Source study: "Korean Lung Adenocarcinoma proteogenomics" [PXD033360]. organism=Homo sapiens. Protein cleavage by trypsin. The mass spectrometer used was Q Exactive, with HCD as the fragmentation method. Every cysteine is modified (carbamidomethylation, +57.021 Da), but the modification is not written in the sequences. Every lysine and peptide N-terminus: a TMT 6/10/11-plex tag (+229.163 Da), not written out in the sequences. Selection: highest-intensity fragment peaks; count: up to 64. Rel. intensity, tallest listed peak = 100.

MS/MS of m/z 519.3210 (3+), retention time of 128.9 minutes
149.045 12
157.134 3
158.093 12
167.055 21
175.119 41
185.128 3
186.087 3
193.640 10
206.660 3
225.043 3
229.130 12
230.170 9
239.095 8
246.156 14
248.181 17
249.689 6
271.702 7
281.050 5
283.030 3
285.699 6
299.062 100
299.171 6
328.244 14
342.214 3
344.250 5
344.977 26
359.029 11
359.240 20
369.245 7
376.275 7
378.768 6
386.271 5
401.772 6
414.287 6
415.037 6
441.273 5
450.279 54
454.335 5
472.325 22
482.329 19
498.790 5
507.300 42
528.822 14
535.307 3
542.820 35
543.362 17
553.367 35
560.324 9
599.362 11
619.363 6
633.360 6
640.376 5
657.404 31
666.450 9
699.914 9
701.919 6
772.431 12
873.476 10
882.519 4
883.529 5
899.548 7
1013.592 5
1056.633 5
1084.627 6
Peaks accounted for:
int. IA-CO	157.13
y1-NH3	158.09
y1	175.12
int. IA	185.13
int. NA	186.09
b1²⁺	193.64
y2-NH3	229.13
whole tag	230.17
y2	246.16
b3²⁺	285.70
int. NAL	299.17
y3-NH3	342.21
y3	359.24
b1	386.27
b6-H2O²⁺	441.27
b6²⁺	450.28
y4	472.33
b2-NH3	482.33
b7-NH3²⁺	498.79
b7²⁺	507.30
b8²⁺	542.82
y5	543.36
b3-NH3	553.37
b9²⁺	599.36
y6-NH3	640.38
y6	657.40
b4-NH3	666.45
y7	772.43
y8	873.48
b6-NH3	882.52
b6	899.55
b7	1013.59
a8	1056.63
b8	1084.63
Plausible peptides:
1) RIALTDNALIAR 0.99
Calculated mass: 1554.9409 Da | Error: +0.2 ppm | Intensity explained: 59% | Taxon: Homo sapiens | Neutral mass: 1554.941 Da | Stretches of unproven order: I2-A3